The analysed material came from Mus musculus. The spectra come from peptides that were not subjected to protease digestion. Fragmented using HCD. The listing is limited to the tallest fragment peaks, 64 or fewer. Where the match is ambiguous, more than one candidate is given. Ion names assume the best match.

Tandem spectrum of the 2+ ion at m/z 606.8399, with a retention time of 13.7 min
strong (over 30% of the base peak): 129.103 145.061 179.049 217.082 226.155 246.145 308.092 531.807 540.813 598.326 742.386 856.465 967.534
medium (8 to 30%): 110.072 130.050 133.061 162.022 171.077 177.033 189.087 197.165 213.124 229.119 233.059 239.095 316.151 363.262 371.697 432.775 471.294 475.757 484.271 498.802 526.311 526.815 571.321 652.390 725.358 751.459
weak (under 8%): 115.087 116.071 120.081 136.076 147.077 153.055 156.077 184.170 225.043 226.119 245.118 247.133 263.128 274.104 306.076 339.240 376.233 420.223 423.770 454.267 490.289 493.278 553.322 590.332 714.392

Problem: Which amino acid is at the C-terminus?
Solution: Asparagine, written N.

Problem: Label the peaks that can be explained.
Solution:
- 133.061: y(1)+ +N
- 246.145: y(2)+ +L
- 471.294: y(4)+ +PK
- 498.802: y(9)++
- 217.082: b(2)+ +TD
- 316.151: b(3)+ +V
- 571.321: b(5)+ +VR
- 742.386: b(7)+ +GN
- 371.697: b(7)++
- 420.223: b(8)++ +P
- 967.534: b(9)+ +K
- 484.271: b(9)++
- 540.813: b(10)++ +L
- 229.119: y(2)-NH3+
- 454.267: y(4)-NH3+
- 490.289: y(9)-NH3++
- 725.358: b(7)-NH3+
- 475.757: b(9)-NH3++
- 531.807: b(10)-H2O++
- 189.087: a(2)+
- 714.392: a(7)+
- 598.326: parent-NH3++
- 226.155: PK internal
- 339.240: PKL internal

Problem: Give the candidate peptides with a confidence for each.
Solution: TDVVRGNPKLN [99%]

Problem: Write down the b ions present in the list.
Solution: b2, b3, b5, b7, b8, b9 and b10.

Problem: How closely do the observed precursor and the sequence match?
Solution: Error in ppm: +2.5 (calculated m/z 606.8384).

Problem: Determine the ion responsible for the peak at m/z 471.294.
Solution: The identity of the m/z 471.294 peak is y(4)+: the last 4 residues (PKLN), charge 1+.